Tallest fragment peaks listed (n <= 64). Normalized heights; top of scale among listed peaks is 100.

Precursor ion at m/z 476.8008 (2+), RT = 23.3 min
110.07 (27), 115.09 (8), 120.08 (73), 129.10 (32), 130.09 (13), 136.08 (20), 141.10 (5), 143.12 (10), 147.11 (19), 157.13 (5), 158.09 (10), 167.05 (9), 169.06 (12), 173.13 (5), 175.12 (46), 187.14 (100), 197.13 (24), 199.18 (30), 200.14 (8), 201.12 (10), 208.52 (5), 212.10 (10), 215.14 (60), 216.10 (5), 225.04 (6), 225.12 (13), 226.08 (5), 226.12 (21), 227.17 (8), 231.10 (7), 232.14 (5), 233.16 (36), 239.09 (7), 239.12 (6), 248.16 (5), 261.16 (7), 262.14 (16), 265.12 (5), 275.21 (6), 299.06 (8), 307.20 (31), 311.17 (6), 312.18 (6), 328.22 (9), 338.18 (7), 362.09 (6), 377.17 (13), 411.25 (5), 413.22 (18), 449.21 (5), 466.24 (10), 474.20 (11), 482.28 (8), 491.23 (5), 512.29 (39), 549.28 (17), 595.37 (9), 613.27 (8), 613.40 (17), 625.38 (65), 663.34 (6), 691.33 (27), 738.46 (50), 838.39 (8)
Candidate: TLILVTHR (confidence 99%)
Formula: C43H77N13O11 | Matched intensity: 48% | Bond coverage: 6 of 7 | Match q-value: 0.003 | Precursor neutral mass: 951.587 Da | Order not fixed by the main ion series: T1-L2
Explained peaks: 187.14 (a2) | 625.38 (y5) | 215.14 (b2) | 738.46 (y6) | 175.12 (y1) | 512.29 (y4) | 199.18 (int. LI-CO) | 110.07 (immonium H) | 197.13 (b2-H2O) | 413.22 (y3) | 201.12 (int. VT) | 158.09 (y1-NH3) | 328.22 (b3) | 227.17 (int. LI) | 338.18 (int. VTH) | 312.18 (y2) | 239.12 (int. TH) | 173.13 (int. VT-CO)

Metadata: Digest: trypsin. Instrument used: Q Exactive. Fragmentation used: HCD.